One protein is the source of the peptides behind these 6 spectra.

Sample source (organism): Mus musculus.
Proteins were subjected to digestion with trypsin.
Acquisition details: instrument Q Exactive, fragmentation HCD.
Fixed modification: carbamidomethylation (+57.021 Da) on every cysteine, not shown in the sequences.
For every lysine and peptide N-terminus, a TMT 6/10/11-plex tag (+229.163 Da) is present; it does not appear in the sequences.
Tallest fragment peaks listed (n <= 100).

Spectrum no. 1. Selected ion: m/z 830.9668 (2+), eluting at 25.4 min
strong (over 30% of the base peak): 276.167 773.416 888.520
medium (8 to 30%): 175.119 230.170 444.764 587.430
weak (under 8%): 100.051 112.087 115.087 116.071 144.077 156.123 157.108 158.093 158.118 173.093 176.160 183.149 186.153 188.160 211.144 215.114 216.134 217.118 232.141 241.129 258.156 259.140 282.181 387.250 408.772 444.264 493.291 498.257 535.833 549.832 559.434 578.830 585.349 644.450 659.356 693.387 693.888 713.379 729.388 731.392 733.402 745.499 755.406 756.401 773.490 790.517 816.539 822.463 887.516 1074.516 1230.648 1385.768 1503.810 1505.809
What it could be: {"KGEDPLATDTR": "99%"}
Peak identities: immonium R-NH3 112.087 | y1-H2O 157.108 | y1-NH3 158.093 | AT internal 173.093 | y1 175.119 | PL-CO internal 183.149 | PL internal 211.144 | whole tag 230.170 | y2-H2O 258.156 | y2-NH3 259.140 | y2 276.167 | PLA internal 282.181 | b5++ 493.291 | PLATD internal 498.257 | b6++ 549.832 | a1 559.434 | b7++ 585.349 | b1 587.430 | b2 644.450 | b9++ 693.387 | b9++ 13C 693.888 | a3 745.499 | y7-H2O 755.406 | y7 773.416 | b3 773.490 | b4 888.520 | y10 1074.516 | b9 1385.768

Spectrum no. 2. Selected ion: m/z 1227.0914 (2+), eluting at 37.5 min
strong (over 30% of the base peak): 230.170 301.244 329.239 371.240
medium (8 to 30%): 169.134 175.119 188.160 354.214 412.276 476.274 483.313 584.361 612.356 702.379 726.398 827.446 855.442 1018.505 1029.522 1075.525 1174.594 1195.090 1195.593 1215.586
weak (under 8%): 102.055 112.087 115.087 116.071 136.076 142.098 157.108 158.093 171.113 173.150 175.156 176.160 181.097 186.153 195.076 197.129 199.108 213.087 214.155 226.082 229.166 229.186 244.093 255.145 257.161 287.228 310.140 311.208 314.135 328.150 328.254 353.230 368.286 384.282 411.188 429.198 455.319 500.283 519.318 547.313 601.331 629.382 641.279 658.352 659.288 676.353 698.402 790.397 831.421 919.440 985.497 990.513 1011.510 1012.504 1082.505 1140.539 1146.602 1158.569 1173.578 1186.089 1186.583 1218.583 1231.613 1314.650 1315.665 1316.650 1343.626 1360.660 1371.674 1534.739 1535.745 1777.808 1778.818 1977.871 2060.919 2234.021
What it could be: {"VM(ox)AENEYGVGEPTETTEPVR": "99%"}
Peak identities: immonium E 102.055 | immonium R-NH3 112.087 | immonium Y 136.076 | y1-H2O 157.108 | y1-NH3 158.093 | PV-CO internal 169.134 | PT-CO internal 171.113 | y1 175.119 | PT-H2O internal 181.097 | PV internal 197.129 | PT internal 199.108 | EN-H2O internal 226.082 | whole tag 230.170 | EN internal 244.093 | y2-NH3 257.161 | a1 301.244 | EPT-H2O internal 310.140 | EPT internal 328.150 | b1 329.239 | y3-H2O 353.230 | y3-NH3 354.214 | y3 371.240 | b2-CH4SO 412.276 | PTET internal 429.198 | b2 476.274 | b3-CH4SO 483.313 | y4 500.283 | a3 519.318 | b3 547.313 | y5 601.331 | b4-CH4SO 612.356 | PTETTE internal 659.288 | b4 676.353 | y6 702.379 | b5-CH4SO 726.398 | b5 790.397 | y7 831.421 | b6-CH4SO 855.442 | b6 919.440 | y9-H2O 1011.510 | y9-NH3 1012.504 | b7-CH4SO 1018.505 | y9 1029.522 | b8-CH4SO 1075.525 | b7 1082.505 | y10 1158.569 | b9-CH4SO 1174.594 | prec-CH4SO++ 1195.090 | prec-CH4SO++ 13C 1195.593 | y11 1215.586 | prec-NH3++ 1218.583 | b10-CH4SO 1231.613 | y12 1314.650 | b11-CH4SO 1360.660 | y13 1371.674 | y14 1534.739 | y14 13C 1535.745

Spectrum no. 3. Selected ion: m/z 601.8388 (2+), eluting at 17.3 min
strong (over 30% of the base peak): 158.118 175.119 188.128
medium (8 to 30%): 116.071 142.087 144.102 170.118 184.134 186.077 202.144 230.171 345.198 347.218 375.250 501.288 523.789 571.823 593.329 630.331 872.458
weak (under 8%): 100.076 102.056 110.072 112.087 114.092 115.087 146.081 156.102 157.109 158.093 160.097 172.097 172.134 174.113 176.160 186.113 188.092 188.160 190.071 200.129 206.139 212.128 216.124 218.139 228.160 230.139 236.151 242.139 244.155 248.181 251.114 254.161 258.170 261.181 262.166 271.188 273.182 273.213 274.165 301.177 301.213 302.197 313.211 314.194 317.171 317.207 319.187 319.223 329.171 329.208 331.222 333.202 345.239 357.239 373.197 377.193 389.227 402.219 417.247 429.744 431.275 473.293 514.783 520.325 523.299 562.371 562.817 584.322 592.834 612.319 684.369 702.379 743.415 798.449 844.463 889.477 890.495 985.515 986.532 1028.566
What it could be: {"DGVEIERR": "99%"}
Peak identities: immonium E 102.056 | immonium R-NH3 112.087 | y1-H2O 157.109 | y1-NH3 158.093 | y1 175.119 | whole tag 230.171 | y2-H2O 313.211 | y2-NH3 314.194 | y2 331.222 | b1 345.198 | b2 402.219 | y7++ 429.744 | a3 473.293 | b3 501.288 | b7++ 514.783 | prec-H2O++ 592.834 | prec-NH3++ 593.329 | b4-H2O 612.319 | b4 630.331 | b5 743.415 | a6 844.463 | b6 872.458 | b7 1028.566

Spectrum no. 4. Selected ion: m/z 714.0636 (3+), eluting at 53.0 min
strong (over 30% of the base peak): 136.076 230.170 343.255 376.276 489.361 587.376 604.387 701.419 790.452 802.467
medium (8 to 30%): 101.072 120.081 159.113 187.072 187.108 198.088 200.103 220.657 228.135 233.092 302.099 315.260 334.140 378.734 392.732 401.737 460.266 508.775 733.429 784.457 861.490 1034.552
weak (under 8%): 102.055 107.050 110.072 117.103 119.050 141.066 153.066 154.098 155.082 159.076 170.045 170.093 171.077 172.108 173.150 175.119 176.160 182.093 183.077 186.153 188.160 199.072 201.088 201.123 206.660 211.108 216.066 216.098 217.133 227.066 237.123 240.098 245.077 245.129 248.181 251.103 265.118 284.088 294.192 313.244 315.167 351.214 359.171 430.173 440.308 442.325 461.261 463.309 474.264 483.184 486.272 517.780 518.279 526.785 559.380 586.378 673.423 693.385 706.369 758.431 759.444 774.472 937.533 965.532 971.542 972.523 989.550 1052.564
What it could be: {"LPFNTYSVQAGEDLK": "99%"}
Peak identities: immonium Q 101.072 | immonium E 102.055 | immonium F 120.081 | immonium Y 136.076 | GE-CO internal 159.076 | SV-CO internal 159.113 | QA-CO internal 172.108 | GE internal 187.072 | SV internal 187.108 | NT-H2O internal 198.088 | QA internal 200.103 | NT internal 216.098 | PF-CO internal 217.133 | ED-H2O internal 227.066 | VQ internal 228.135 | whole tag 230.170 | YS-H2O internal 233.092 | TY-CO internal 237.123 | ED internal 245.077 | PF internal 245.129 | YS internal 251.103 | TY internal 265.118 | GED-H2O internal 284.088 | GED internal 302.099 | SVQ internal 315.167 | a1 315.260 | b1 343.255 | PFN internal 359.171 | y1 376.276 | b2 440.308 | y7-H2O++ 486.272 | y2 489.361 | a3 559.380 | y3-H2O 586.378 | b3 587.376 | y3 604.387 | a4 673.423 | b4 701.419 | y4 733.429 | a5 774.472 | b5-H2O 784.457 | y5 790.452 | b5 802.467 | y6 861.490 | a6 937.533 | b6 965.532 | y7-H2O 971.542 | y7-NH3 972.523 | y7 989.550 | b7-H2O 1034.552 | b7 1052.564

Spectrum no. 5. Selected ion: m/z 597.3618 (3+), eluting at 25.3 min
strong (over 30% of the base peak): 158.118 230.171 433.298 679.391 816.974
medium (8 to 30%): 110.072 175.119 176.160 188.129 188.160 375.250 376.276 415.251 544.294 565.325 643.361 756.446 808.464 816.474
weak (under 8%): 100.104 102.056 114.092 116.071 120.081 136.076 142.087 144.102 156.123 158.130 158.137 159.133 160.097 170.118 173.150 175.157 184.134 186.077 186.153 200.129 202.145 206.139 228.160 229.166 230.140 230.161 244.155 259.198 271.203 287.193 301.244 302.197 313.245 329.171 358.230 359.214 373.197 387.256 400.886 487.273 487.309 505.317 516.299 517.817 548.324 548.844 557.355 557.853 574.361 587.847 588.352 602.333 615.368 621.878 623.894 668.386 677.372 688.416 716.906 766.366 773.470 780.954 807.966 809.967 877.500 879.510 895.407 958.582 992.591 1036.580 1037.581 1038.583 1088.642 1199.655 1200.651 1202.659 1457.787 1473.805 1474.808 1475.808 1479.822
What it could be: {"GQEVIKEDGK": "99%"}
Peak identities: immonium E 102.056 | whole tag 230.171 | a1 259.198 | b1 287.193 | y1 376.276 | a2 387.256 | b2 415.251 | y2 433.298 | a3 516.299 | y5++ 517.817 | b3 544.294 | y3 548.324 | b6-NH3++ 548.844 | b6++ 557.355 | y6++ 574.361 | KED internal 602.333 | a4 615.368 | b7++ 621.878 | y7++ 623.894 | b4 643.361 | y4 677.372 | b8++ 679.391 | y8++ 688.416 | b5 756.446

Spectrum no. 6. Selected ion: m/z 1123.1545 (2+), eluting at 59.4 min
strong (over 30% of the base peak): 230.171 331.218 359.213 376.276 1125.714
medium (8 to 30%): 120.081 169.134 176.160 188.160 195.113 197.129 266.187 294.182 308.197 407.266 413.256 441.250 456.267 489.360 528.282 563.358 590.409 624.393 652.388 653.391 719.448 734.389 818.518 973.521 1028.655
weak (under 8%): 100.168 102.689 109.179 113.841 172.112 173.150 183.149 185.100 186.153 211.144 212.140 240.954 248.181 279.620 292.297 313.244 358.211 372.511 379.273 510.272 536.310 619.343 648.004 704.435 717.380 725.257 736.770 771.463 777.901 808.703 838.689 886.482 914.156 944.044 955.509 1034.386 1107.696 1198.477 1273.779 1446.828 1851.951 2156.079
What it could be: {"EPPVFSSFPPIVETLK": "99%"}
Peak identities: immonium F 120.081 | PV-CO internal 169.134 | PI-CO internal 183.149 | PP internal 195.113 | PV internal 197.129 | PI internal 211.144 | whole tag 230.171 | PPV internal 294.182 | PPI internal 308.197 | a1 331.218 | b1 359.213 | y1 376.276 | PPIV internal 407.266 | PPVF internal 441.250 | b2 456.267 | y2 489.360 | PPVFS internal 528.282 | PPIVE internal 536.310 | y8++ 563.358 | y3 590.409 | a4 624.393 | b4 652.388 | PIVETL internal 653.391 | y4 719.448 | y5 818.518 | b6 886.482 | y15++ 944.044 | b7-H2O 955.509 | b7 973.521 | y7 1028.655 | y8-H2O 1107.696 | y8 1125.714 | y11 1446.828

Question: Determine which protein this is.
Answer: Titin (Ttn, A2ASS6).